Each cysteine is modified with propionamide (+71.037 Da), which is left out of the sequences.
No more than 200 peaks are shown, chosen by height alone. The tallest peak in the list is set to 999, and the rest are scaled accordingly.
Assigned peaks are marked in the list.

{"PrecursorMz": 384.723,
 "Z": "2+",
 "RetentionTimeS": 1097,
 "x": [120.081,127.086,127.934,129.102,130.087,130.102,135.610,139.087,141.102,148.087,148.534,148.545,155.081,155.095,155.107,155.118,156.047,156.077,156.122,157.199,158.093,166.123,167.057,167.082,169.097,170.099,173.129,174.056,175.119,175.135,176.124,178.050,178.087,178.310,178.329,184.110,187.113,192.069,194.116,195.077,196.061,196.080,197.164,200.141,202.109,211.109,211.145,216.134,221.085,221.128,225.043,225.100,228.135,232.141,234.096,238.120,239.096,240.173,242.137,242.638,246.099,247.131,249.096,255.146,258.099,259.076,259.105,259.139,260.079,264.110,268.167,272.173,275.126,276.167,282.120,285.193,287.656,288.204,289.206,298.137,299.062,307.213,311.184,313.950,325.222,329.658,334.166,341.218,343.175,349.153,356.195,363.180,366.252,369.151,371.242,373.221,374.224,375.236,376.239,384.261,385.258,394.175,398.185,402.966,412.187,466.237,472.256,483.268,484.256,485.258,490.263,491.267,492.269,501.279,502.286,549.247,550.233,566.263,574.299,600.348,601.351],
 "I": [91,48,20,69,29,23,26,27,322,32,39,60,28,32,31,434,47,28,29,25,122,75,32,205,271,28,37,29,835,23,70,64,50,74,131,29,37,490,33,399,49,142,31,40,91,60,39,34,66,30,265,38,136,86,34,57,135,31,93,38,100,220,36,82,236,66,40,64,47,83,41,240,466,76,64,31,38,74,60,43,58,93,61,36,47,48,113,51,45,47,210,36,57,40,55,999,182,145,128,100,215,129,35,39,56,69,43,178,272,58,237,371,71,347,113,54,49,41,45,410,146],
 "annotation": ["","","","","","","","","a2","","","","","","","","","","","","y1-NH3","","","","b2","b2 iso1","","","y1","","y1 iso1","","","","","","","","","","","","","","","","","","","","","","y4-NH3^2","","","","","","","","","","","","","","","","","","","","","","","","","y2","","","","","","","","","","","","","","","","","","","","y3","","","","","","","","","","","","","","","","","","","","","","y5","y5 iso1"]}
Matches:
1. APQPSLR (favoured)

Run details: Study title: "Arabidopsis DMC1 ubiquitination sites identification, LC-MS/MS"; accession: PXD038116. Experimental condition: organism: Arabidopsis thaliana; material: recombinant DMC1 protein purified from Escherichia coli; treatment: in vitro ubiquitination assay. Proteins were digested with trypsin. Measured on Orbitrap Fusion Lumos.